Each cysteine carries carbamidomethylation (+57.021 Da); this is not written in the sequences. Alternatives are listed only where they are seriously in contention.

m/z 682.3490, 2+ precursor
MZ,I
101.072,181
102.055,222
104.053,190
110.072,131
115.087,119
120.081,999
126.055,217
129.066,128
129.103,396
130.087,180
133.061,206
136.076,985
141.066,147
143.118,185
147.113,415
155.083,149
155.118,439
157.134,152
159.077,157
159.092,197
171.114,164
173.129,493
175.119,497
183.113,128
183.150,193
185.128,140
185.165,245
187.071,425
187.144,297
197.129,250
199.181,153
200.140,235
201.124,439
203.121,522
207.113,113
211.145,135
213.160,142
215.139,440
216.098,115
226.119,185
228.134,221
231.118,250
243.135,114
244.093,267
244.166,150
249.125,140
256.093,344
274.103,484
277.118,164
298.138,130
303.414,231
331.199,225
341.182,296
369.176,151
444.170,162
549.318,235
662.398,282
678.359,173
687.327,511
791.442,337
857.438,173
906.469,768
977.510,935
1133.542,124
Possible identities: {"ADSLADEINFLR": "99%"}
Modifications: none
Chemical formula: C59H94N16O21
Calculated mass: 1362.6779 Da
Bond coverage: 8 of 11
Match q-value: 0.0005
Protein match: Keratin, type II cytoskeletal 6B (Krt6b, Q9Z331)
Location: 285-296
Species: Mus musculus
Order not fixed by the main ion series: A1-D2, N9-L11
Assigned peaks: [(120.081, "Imm-F"), (977.510, "y8"), (906.469, "y7"), (175.119, "y1"), (274.103, "b3"), (187.071, "b2"), (256.093, "b3-H2O"), (791.442, "y6"), (662.398, "y5"), (549.318, "y4"), (102.055, "Imm-E"), (159.077, "a2"), (369.176, "b4-H2O")]

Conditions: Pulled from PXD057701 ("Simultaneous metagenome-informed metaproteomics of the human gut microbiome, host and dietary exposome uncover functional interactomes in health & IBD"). Organisms in this study: Homo sapiens and Mus musculus. enzyme=trypsin. Acquired with HCD fragmentation.